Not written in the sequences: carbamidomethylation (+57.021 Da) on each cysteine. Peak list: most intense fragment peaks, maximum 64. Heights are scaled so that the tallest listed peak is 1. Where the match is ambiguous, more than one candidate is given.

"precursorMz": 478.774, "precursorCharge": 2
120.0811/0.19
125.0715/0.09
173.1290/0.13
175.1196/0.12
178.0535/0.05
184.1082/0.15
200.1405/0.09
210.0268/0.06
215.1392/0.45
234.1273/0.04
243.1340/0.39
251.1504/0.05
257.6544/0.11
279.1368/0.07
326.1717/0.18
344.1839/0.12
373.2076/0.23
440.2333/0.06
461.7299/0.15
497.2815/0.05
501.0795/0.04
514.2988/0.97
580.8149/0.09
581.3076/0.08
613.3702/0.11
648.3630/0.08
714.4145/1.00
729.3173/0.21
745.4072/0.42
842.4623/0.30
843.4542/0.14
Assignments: 175.1196 -> y1 +R; 514.2988 -> y4 +PLE; 257.6544 -> y4^2; 613.3702 -> y5 +V; 714.4145 -> y6 +T; 843.4542 -> y7 +E; 243.1340 -> b2 +LE; 344.1839 -> b3 +T; 497.2815 -> y4-NH3; 326.1717 -> b3-H2O; 215.1392 -> a2
Possible sequences:
1. LETVPLER (secure, 99%)
Chemical formula: C42H73N11O14 | Monoisotopic mass: 955.5338 Da | Explained intensity: 59% | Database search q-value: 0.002 | Protein match: Heterogeneous nuclear ribonucleoproteins A2/B1 (HNRNPA2B1, P22626) | Location: 5-12 | Organism: Homo sapiens | Neutral mass: 955.533 Da

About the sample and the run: Organism of origin: Homo sapiens. The sample: strain: HEK293T; material: cell lysate immunoprecipitate; genotype: overexpression of tagged ZMYND8, ubiquitin and SPOP. Digestion enzyme: trypsin. The instrument used was LTQ Orbitrap Elite. The software merged each recognised isotope cluster into one peak at charge 1.